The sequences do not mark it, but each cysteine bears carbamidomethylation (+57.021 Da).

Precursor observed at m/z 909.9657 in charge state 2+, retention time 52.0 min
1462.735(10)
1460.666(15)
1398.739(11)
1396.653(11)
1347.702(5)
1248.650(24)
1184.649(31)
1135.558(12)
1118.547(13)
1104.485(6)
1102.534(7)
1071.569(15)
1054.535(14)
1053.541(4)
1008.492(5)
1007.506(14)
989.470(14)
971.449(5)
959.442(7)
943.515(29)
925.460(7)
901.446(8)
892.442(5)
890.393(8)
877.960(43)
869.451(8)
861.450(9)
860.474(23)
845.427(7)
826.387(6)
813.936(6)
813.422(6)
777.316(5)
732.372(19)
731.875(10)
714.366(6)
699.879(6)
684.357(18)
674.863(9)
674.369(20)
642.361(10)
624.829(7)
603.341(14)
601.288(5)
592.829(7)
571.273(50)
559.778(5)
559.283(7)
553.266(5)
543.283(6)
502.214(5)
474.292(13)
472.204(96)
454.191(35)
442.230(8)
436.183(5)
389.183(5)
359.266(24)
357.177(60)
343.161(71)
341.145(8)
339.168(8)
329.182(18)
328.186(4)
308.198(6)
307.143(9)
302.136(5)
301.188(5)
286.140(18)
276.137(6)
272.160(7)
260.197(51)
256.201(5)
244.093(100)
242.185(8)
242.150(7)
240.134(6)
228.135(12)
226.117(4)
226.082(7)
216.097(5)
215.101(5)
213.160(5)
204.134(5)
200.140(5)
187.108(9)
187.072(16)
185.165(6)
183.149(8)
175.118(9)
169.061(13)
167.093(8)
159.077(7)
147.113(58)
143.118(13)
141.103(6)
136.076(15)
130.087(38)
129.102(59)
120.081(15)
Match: [+27.9949]-SGALDVLQM[+15.9949]KEEDVLK 85%; else something unlisted 15%
Modifications: formylation on the N-terminus and oxidation on M9; Elemental formula: C77H131N19O29S; Theoretical neutral mass: 1817.9081 Da; Mass error: +4.8 ppm; Share of listed intensity explained: 72%; Bonds covered: 13 of 15; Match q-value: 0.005
Fragment annotation: 147.113 y1, 260.197 y2, 359.266 y3, 474.292 y4, 603.341 y5, 732.372 y6, 860.474 y7, 1007.506 y8, 1135.558 y9, 1248.650 y10, 624.829 y10^2, 1347.702 y11, 674.369 y11^2, 1462.735 y12, 731.875 y12^2, 244.093 b3, 357.177 b4, 472.204 b5, 571.273 b6, 684.357 b7, 959.442 b9, 1460.666 b13, 129.102 y1-18, 130.087 y1-17, 242.185 y2-18, 714.366 y6-18, 943.515 y8-64, 1071.569 y9-64, 1118.547 y9-17, 559.283 y9-18^2, 559.778 y9-17^2, 1184.649 y10-64, 592.829 y10-64^2, 642.361 y11-64^2, 1398.739 y12-64, 699.879 y12-64^2, 226.082 b3-18, 339.168 b4-18, 454.191 b5-18, 553.266 b6-18, 1396.653 b13-64, 216.097 a3, 329.182 a4, 877.960 precursor-64^2, 901.446 precursor-17^2, 185.165 int VL-28, 187.108 int DV-28, 213.160 int VL, 215.101 int DV, 242.150 int LQ, 276.137 int M[+15.9949]K, 328.186 int LDV, 389.183 int LQM[+15.9949], 502.214 int KEED

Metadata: The proteins had been digested by trypsin. The peptide ions were fragmented by HCD; the mass spectrometer was Q Exactive HF.